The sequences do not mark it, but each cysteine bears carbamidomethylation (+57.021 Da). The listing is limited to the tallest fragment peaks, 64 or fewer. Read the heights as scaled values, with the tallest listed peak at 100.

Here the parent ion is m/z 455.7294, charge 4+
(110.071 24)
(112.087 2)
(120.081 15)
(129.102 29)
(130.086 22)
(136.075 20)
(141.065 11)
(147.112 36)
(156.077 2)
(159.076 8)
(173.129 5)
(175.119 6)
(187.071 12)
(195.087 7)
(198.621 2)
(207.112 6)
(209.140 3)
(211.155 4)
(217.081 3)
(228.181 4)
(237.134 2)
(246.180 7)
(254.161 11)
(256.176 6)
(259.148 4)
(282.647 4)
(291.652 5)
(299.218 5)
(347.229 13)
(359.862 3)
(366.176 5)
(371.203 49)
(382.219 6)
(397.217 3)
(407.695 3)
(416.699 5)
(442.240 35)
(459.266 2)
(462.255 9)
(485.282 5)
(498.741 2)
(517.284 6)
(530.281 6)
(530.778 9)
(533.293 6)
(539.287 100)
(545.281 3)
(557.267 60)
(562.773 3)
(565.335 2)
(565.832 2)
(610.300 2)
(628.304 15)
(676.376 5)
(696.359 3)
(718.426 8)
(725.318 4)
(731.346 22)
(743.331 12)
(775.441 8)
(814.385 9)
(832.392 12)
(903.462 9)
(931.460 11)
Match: RVDADADPRQYADTVK
Est. probability: 0.99
Modified residues: none; Formula: C76H122N24O28; Calculated mass: 1818.8860 Da; Share of listed intensity explained: 76%; Bond coverage: 14 of 15; Source protein: Monocyte differentiation antigen CD14 (CD14, P08571); Location: 72-87; Species: Homo sapiens; Precursor neutral mass: 1818.888 Da; Order not fixed by the main ion series: P8-R9
Identified fragments:
mz,ion
112.087,immonium R-NH3
120.081,b2-NH3^2
129.102,y1-H2O
130.086,y1-NH3
136.075,immonium Y
147.112,y1
159.076,int. DA-CO
187.071,int. DA
217.081,int. DT
228.181,a2
246.180,y2
254.161,int. PR
256.176,b2
347.229,y3
359.862,y9^3
371.203,b3
382.219,int. PRQ
442.240,b4
462.255,y4
498.741,b9^2
530.281,y9-H2O^2
530.778,y9-NH3^2
533.293,y5
539.287,y9^2
545.281,int. PRQY
557.267,b5
562.773,b10^2
628.304,b6
696.359,y6
725.318,b7-H2O
731.346,int. PRQYAD
743.331,b7
832.392,y15^2

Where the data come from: The biological source of the sample is Homo sapiens. Recorded for this sample: material: urine; clinical group: healthy; extract: protein fraction (ultrafiltration retentate, digested); fraction: fraction 7-9; method: LC-MS/MS, Q Exactive. The fragmentation method was HCD.